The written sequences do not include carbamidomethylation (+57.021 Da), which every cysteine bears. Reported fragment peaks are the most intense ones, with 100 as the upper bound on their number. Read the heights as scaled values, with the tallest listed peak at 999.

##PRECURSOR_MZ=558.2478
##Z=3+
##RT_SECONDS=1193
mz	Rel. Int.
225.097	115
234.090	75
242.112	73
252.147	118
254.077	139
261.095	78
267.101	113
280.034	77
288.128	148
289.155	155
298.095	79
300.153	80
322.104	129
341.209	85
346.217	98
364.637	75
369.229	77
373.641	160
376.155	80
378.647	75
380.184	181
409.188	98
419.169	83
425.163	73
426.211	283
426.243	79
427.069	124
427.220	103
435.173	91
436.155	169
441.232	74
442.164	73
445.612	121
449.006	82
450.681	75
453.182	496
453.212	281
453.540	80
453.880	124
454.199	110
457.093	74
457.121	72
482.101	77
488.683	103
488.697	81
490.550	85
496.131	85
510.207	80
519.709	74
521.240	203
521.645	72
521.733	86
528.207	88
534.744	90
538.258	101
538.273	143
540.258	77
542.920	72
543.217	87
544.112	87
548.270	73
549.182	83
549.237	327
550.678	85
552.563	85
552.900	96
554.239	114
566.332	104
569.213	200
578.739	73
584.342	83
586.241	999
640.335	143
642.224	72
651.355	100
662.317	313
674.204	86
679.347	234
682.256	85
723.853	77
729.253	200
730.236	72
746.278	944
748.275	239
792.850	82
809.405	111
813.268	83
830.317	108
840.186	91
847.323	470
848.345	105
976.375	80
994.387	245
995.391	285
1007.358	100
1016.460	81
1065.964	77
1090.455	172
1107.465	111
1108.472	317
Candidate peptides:
1. WEHILFTCCHNR (confidence 0.99)
Molecular formula: C73H105N23O19S2; Calculated mass: 1671.7399 Da; Precursor mass error: -10.9 ppm; Cleavages seen: 8 of 11; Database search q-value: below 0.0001; Residues whose order the peaks leave open: W1-H3, N11-R12
What each peak is: 289.155 (y2 +NR) | 426.211 (y3 +H) | 586.241 (y4 +C) | 746.278 (y5 +C) | 373.641 (y5^2) | 847.323 (y6 +T) | 994.387 (y7 +F) | 1107.465 (y8 +L) | 554.239 (y8^2) | 453.182 (b3 +WEH) | 679.347 (b5 +IL) | 409.188 (y3-17) | 569.213 (y4-17) | 729.253 (y5-17) | 976.375 (y7-18) | 488.697 (y7-18^2) | 1090.455 (y8-17) | 435.173 (b3-18) | 288.128 (a2) | 651.355 (a5) | 995.391 (y7 isotope)

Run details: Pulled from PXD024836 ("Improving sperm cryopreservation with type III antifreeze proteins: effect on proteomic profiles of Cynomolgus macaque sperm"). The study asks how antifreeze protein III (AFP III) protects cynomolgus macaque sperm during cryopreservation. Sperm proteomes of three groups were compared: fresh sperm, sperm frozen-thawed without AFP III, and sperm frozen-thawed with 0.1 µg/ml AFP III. Sample details: organism: Macaca fascicularis; material: sperm. The peptides result from digestion with trypsin. The instrument used was timsTOF Pro.